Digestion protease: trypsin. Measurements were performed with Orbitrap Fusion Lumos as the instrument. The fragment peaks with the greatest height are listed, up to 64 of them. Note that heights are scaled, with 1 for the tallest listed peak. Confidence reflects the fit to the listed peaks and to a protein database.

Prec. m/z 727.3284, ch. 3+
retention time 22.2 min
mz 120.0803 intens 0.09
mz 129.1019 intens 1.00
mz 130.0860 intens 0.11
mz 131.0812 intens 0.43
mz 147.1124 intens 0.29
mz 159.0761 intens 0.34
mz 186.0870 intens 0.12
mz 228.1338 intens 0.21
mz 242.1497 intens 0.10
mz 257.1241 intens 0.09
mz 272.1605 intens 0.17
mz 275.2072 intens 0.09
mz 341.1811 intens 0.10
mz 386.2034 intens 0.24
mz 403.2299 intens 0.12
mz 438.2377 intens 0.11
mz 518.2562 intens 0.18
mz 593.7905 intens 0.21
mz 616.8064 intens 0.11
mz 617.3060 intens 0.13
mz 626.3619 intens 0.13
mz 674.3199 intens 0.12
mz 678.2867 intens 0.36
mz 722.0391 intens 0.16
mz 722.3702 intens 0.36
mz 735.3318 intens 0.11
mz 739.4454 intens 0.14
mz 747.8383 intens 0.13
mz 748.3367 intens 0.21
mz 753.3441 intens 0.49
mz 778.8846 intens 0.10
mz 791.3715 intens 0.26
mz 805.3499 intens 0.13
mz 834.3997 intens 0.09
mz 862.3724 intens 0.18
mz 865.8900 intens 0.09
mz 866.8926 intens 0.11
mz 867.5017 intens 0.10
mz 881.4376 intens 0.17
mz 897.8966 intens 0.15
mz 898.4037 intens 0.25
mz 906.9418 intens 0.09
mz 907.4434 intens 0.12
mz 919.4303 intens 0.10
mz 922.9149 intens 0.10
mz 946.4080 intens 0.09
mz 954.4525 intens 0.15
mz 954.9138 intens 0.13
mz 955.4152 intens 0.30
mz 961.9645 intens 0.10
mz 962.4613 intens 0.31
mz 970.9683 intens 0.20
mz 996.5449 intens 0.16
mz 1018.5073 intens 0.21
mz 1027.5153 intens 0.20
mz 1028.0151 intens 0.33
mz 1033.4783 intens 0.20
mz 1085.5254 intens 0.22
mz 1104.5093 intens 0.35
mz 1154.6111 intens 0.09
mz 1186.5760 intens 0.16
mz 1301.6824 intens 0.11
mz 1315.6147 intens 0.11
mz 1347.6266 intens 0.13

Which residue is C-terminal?
K, lysine.

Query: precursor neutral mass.
2178.963 Da, found by subtracting 1.00728 from the m/z and multiplying the difference by 3.

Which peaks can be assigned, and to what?
y1 +K = 147.1124 | y3 +QQ = 403.2299 | y4 +D = 518.2562 | y5 +C[+57.0215] = 678.2867 | y6 +L = 791.3715 | y7 +Q = 919.4303 | y8 +N = 1033.4783 | y9 +A = 1104.5093 | y10(2+) +K = 616.8064 | y11 +N[+0.9840] = 1347.6266 | y11(2+) = 674.3199 | y12(2+) +M[+15.9949] = 747.8383 | y13(2+) +D = 805.3499 | y14(2+) +N = 862.3724 | y15(2+) +A = 897.8966 | y16(2+) +N = 954.9138 | b2 +SA = 159.0761 | b3 +L = 272.1605 | b4 +N = 386.2034 | y1-H2O = 129.1019 | y1-NH3 = 130.0860 | y15-CH4SO(2+) = 865.8900 | y16-CH4SO(2+) = 922.9149 | y16-NH3(2+) = 946.4080 | a2 = 131.0812 | y10(2+) isotope = 617.3060 | y12(2+) isotope = 748.3367 | y15(2+) isotope = 898.4037

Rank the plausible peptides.
SALNANDM[+15.9949]N[+0.9840]KANQLC[+57.0215]DQQK [firm, 99%]